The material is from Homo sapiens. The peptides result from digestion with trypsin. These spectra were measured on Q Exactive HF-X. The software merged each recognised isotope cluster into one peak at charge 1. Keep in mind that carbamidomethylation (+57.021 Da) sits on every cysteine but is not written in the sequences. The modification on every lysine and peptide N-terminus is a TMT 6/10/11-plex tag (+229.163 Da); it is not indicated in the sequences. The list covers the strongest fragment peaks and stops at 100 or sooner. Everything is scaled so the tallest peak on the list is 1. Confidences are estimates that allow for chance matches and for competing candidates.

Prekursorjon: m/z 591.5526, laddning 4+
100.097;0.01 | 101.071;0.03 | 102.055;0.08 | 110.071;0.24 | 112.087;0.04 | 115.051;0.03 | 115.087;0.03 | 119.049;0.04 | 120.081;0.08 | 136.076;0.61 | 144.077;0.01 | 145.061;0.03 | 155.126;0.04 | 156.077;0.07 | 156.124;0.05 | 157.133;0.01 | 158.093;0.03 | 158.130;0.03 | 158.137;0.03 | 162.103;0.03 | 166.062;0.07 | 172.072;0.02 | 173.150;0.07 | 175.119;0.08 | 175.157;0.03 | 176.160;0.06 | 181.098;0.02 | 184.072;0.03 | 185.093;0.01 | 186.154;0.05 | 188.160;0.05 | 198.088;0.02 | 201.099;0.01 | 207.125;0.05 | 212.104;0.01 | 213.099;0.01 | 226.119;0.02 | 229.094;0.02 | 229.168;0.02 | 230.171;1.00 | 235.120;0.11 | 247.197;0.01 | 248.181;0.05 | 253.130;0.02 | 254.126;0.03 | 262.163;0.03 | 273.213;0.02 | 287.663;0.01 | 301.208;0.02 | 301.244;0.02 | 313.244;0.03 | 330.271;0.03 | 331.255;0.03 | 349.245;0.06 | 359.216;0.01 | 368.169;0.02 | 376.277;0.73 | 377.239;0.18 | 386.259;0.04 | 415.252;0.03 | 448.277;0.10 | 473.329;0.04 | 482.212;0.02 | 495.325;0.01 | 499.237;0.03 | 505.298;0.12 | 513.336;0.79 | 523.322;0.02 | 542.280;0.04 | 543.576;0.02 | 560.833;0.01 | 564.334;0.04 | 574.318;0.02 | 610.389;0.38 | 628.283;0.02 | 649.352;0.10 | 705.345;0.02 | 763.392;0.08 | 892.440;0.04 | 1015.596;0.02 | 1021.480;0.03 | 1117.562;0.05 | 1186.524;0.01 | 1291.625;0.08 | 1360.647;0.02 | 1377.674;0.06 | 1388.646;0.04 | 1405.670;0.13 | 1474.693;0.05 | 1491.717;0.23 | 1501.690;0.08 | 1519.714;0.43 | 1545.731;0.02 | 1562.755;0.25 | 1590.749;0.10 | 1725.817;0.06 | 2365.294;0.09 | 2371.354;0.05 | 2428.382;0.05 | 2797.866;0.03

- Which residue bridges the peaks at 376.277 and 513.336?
  That is a gap of 137.059, so it matches histidine (H) (residue mass 137.059).

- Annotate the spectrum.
  immonium E 102.055; immonium H 110.071; immonium R-NH3 112.087; immonium F 120.081; immonium Y 136.076; int(GN-CO) 144.077; int(GS) 145.061; int(GN) 172.072; int(NN-CO) 201.099; int(PH-CO) 207.125; int(NN) 229.094; tag ion 230.171; int(PH) 235.120; a(1) 349.245; y(1) 376.277; b(1) 377.239; b(2) 448.277; y(2)-H2O 495.325; int(NRNN) 499.237; b(3) 505.298; y(2) 513.336; b(4)-H2O 574.318; y(3) 610.389; b(5) 649.352; b(6) 763.392; b(7) 892.440; b(8) 1021.480; b(10) 1291.625; a(11) 1377.674; b(11)-NH3 1388.646; b(11) 1405.670; a(12) 1491.717; b(12)-H2O 1501.690; b(12) 1519.714; a(13) 1562.755; b(13) 1590.749

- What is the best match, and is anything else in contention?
  FAGSGNEENRNNAYPHK
P(correct): 0.99
Lower-ranked matches: none